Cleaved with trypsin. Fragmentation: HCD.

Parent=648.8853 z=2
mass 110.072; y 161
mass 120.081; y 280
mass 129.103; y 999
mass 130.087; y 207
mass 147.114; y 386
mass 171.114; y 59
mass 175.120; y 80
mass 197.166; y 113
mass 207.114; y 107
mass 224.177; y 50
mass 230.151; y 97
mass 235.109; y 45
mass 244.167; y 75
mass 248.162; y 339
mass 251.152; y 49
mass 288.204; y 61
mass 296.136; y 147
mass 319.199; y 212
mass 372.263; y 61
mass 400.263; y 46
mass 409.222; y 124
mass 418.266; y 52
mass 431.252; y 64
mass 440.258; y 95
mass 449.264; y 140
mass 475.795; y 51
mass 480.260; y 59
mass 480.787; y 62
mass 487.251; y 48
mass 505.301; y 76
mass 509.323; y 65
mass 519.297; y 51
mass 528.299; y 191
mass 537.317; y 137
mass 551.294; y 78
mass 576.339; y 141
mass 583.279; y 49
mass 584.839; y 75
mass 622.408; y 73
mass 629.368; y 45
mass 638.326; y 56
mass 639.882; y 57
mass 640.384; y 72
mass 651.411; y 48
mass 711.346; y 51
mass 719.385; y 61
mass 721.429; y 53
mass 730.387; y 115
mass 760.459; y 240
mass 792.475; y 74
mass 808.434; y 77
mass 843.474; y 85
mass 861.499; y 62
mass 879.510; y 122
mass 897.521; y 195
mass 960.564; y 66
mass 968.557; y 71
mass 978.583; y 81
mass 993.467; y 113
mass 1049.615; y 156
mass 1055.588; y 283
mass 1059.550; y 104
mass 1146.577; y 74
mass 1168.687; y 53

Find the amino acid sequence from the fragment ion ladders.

The neutral mass calculated from the precursor m/z 648.8853 and charge 2+ is 1295.756 Da.

y series, read from the C-terminus, beginning at water plus a proton (19.018):
y1 147.114: +128.096 = K
y2 248.162: +101.048 = T
y3 319.199: +71.037 = A
y4 418.266: +99.067 = V
y5 505.301: +87.035 = S
y6 576.339: +71.038 = A
y8 760.459: +184.120 = a gap that may be A + L/I (this step gives no order)
y9 897.521: +137.062 = H
y10 968.557: +71.036 = A
y11 1055.588: +87.031 = S
Delta (MH+ - last y): 241.18 = a gap that may be K + L/I (this step gives no order)

b ions, from the N-terminus, starting at a proton (1.007):
b 537.317: +536.310 = residues not identified by this step
b 792.475: +255.158 = a gap that may be R + V (this step gives no order)
b 879.510: +87.035 = S
b 978.583: +99.073 = V
b 1049.615: +71.032 = A
Step from the last b ion to MH+ less water: 229.14 = a gap that may be K + T (this step gives no order)

What the steps support is (241.18 Da)SAH(184.120 Da)ASVATK; they leave the rest open.

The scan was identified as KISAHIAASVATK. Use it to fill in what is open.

Gap 241.18 -> KI (241.179)
Gap 184.120 -> IA (184.121)
Calculated mass 1295.756 Da; observed 1295.756 Da.

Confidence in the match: very high
Matched peaks: 110.072: imm H, 129.103: y1-H2O, 130.087: y1-NH3, 147.114: y1, 171.114: VA internal, 224.177: b2-H2O, 230.151: y2-H2O, 248.162: y2, 251.152: HI internal, 296.136: SAH internal, 319.199: y3, 409.222: ISAH internal, 418.266: y4, 431.252: b9-H2O^2, 440.258: b9^2, 449.264: y9^2, 480.787: b10-H2O^2, 505.301: y5, 509.323: a5, 528.299: y11^2, 537.317: b5, 576.339: y6, 584.839: y12^2, 629.368: y7-H2O, 639.882: parent-H2O^2, 640.384: parent-H2O^2 13C, 760.459: y8, 792.475: b8, 861.499: b9-H2O, 879.510: b9, 897.521: y9, 960.564: b10-H2O, 968.557: y10, 978.583: b10, 1049.615: b11, 1055.588: y11